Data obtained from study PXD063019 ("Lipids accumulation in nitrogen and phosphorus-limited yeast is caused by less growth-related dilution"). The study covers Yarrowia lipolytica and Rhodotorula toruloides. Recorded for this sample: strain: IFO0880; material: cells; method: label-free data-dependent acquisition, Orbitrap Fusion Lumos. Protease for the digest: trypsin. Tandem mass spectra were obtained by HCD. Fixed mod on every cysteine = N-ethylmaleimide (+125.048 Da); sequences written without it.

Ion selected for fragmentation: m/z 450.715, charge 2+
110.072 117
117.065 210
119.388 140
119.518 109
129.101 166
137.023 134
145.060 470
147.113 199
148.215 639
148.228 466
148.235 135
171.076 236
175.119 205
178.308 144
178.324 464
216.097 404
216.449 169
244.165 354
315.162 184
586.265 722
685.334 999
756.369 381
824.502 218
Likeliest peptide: SGAVCNPK
Confidence: high
Alternative assignments: none in contention
Formula: C37H61N11O13S
Theoretical neutral mass: 899.4171 Da
Bonds covered: 5 of 7
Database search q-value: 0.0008
Assigned peaks:
110.072 117 n/a
117.065 210 a2+
119.388 140 n/a
119.518 109 n/a
129.101 166 y1-H2O+
137.023 134 n/a
145.060 470 b2+
147.113 199 y1+
148.215 639 n/a
148.228 466 n/a
148.235 135 n/a
171.076 236 n/a
175.119 205 n/a
178.308 144 n/a
178.324 464 n/a
216.097 404 b3+
216.449 169 n/a
244.165 354 y2+
315.162 184 b4+
586.265 722 y4+
685.334 999 y5+
756.369 381 y6+
824.502 218 n/a